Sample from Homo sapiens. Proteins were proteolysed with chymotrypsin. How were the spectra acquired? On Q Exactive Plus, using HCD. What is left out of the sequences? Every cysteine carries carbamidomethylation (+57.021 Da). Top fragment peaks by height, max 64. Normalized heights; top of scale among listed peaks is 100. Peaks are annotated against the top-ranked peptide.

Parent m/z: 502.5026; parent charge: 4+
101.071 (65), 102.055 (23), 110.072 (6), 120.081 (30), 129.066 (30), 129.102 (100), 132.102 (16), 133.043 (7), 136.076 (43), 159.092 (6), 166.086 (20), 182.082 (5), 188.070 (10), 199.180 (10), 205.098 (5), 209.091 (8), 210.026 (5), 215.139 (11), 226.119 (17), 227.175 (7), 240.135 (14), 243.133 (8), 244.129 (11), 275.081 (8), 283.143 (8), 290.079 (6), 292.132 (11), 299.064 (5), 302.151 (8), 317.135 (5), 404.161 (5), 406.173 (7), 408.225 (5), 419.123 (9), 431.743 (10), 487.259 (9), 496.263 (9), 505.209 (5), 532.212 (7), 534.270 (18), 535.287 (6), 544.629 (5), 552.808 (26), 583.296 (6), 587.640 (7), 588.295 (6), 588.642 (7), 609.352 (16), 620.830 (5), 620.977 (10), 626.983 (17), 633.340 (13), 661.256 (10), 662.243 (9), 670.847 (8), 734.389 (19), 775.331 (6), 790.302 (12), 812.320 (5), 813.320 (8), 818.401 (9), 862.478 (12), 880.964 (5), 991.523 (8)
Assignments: 132.102 y1+ +L, 292.132 y2+ +C, 406.173 y3+ +N, 534.270 y4+ +K, 633.340 y5+ +V, 734.389 y6+ +T, 862.478 y7+ +K, 431.743 y7++, 991.523 y8+ +E, 496.263 y8++, 552.808 y9++ +L, 609.352 y10++ +L, 818.401 y13++ +CEE, 588.642 y14+++ +K, 626.983 y15+++ +D, 129.066 b2+ +GA, 532.212 b5+ +DKC, 661.256 b6+ +E, 790.302 b7+ +E, 487.259 y8-H2O++, 101.071 a2+, 199.180 int(LL-CO), 215.139 int(EL-CO), 227.175 int(LL), 243.133 int(EL), 244.129 int(DK), 275.081 int(NC), 290.079 int(CE), 404.161 int(DKC), 419.123 int(CEE), 102.055 imm(E), 133.043 imm(C(cam))
Top hit: GADKCEELLEKTVKNCL
How sure: 99%
Mass error: +0.0 ppm
Intensity explained: 53%
Cleavages seen: 15 of 16
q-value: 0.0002
Protein match: Core histone macro-H2A.1 (MACROH2A1, O75367)
Residues: 279-295
Order not fixed by the main ion series: G1-A2